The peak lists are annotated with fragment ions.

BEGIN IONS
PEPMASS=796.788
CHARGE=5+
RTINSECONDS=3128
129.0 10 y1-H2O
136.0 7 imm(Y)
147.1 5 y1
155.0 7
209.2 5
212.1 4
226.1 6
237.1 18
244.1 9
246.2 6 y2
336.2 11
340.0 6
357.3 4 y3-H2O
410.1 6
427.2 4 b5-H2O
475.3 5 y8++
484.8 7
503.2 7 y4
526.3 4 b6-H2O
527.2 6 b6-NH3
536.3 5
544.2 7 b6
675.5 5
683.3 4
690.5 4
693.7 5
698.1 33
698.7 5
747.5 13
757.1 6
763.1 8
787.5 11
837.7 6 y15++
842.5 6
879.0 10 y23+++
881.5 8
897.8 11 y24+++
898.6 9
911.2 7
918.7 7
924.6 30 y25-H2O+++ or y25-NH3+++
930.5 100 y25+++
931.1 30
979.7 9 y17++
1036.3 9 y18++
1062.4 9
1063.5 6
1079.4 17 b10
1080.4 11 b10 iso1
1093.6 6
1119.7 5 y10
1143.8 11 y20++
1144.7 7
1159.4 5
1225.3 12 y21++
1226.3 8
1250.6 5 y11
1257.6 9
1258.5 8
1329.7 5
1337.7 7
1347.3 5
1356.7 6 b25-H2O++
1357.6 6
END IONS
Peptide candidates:
  SGNADVYENEIPGGQYTNLHFQAHSMGLGNKFKEVK	0.99
Mods: none; Calculated mass: 3978.8959 Da; Intensity explained: 49%; Cleavages seen: 16 of 35; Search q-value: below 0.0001; Observed mass: 3978.904 Da; Residues whose order the peaks leave open: S1-V6, Y7-E10, G14-Q15, T17-N18, H20-F21, Q22-S25, G27-L28, G29-F32, K33-E34

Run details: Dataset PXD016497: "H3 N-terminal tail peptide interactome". Sampled organism(s): Xenopus laevis. Recorded for this sample: material: egg extract; extract: biotinylated H3.3 N-terminal tail peptide pull-down, streptavidin beads. Enzymatic digestion was performed using trypsin. Spectra were recorded on Orbitrap Fusion using HCD fragmentation. Fragments were measured at unit resolution, so match them within 0.5 m/z.